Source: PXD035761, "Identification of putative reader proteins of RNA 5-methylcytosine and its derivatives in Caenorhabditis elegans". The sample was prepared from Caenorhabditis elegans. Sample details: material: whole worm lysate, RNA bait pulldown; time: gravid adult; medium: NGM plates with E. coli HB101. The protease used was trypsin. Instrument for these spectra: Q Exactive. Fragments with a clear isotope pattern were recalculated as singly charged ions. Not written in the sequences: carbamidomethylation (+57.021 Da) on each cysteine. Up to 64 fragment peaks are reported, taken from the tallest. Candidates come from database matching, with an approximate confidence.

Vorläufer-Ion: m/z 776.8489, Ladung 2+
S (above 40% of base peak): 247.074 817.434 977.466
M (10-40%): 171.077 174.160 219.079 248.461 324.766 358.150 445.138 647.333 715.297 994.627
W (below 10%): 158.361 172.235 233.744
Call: DMESICGLVCNVR
Chance of being right: 90%
Mods: only the fixed ones
Calculated mass: 1551.6844 Da
Mass error: -0.7 ppm
Share of listed intensity explained: 65%
Bond coverage: 4 of 12
Interpreted peaks: 647.333 [y5]; 817.434 [y7 +GL]; 977.466 [y8 +C]; 247.074 [b2 +DM]; 445.138 [b4-H2O]; 219.079 [a2]